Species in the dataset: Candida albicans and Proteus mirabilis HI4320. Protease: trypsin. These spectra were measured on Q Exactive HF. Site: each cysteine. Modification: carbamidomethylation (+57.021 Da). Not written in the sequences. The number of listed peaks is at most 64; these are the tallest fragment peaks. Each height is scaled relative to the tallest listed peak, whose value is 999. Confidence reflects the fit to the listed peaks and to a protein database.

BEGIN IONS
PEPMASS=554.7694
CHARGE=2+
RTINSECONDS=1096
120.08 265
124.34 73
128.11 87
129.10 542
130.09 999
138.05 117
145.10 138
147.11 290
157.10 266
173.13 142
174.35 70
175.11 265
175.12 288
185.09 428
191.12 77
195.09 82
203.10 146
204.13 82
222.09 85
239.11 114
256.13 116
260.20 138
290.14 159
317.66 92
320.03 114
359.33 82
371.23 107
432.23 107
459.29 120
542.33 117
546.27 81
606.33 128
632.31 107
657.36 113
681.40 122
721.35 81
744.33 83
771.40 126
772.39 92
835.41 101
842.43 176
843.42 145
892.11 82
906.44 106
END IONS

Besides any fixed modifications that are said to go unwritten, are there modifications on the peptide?
Yes. Present: oxidation on M6.

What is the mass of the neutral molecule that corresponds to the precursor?
In daltons, 1107.524, from (m/z − 1.00728) × 2.

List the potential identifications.
TTANDM[Oxidation]AQLK (prob. 99%)

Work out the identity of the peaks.
129.10 -> y1-18, 130.09 -> y1-17, 147.11 -> y1, 175.11 -> a2, 185.09 -> b2-18, 203.10 -> b2, 256.13 -> b3-18, 260.20 -> y2, 371.23 -> y3-17, 459.29 -> y4, 542.33 -> y5-64, 606.33 -> y5, 657.36 -> y6-64, 721.35 -> y6, 771.40 -> y7-64, 835.41 -> y7, 906.44 -> y8

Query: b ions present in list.
b2.

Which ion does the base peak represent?
m/z 130.09 corresponds to y1-17, i.e. the last residue (K), charge 1+ after loss of ammonia.

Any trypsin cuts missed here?
No.